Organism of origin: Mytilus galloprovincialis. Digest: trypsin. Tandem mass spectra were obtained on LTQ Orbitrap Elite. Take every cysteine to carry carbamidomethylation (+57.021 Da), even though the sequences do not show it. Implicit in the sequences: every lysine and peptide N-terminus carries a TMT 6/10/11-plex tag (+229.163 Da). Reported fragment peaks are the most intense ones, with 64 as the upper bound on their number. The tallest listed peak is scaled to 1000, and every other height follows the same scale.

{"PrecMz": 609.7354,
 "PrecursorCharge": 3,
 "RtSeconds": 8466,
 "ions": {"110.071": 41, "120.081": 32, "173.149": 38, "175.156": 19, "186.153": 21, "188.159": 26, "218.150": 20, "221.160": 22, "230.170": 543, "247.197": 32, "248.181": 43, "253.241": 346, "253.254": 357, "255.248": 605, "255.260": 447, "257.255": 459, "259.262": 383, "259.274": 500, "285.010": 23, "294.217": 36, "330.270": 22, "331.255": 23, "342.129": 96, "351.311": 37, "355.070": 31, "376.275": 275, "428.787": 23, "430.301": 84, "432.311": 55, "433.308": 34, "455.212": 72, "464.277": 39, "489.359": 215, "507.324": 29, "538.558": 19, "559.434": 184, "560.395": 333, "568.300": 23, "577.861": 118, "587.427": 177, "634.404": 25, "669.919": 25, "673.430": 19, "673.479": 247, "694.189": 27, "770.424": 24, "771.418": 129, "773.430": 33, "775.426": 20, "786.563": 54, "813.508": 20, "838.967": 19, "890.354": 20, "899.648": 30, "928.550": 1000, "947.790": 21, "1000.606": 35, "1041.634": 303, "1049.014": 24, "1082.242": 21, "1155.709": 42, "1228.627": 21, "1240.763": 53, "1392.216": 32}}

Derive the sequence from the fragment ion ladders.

For precursor m/z 609.7354 and charge 3+: neutral mass 1826.184 Da.

The y series is read from the C-terminus and starts from water plus a proton (19.018):
y1 376.275: +357.257 = K(+229.16)
y2 489.359: +113.084 = L/I
y3 560.395: +71.036 = A
y4 673.479: +113.084 = L/I
y5 786.563: +113.084 = L/I
y6 899.648: +113.085 = L/I
y ion 1240.763: +341.115 = a stretch that the mass alone does not identify
From the last y ion up to MH+: 586.43 = K(+229.16) with the terminal +229.16

Stepping through the b ions from the N-terminus, beginning from a proton (1.007):
b1 587.427: +586.420 = K(+229.16) with the terminal +229.16
b ion 928.550: +341.123 = a stretch that the mass alone does not identify
b ion 1041.634: +113.084 = L/I

That gives K(341.123 Da)LLLALK; these steps do not settle the rest. Read L as L or I.

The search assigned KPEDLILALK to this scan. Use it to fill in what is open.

341.123: PED, 341.122 by calculation
Total: 1826.185 Da calculated, 1826.184 Da from the precursor.

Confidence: confident, 99%
Interpreted peaks: whole tag 230.17 | b1(2+) 294.22 | internal PED 342.13 | y1 376.28 | internal PEDL 455.21 | y2 489.36 | a1 559.43 | y3 560.40 | internal PEDLI 568.30 | b6(2+) 577.86 | b1 587.43 | b7(2+) 634.40 | b8(2+) 669.92 | y4 673.48 | y5 786.56 | y6 899.65 | b4 928.55 | b5 1041.63 | y9 1240.76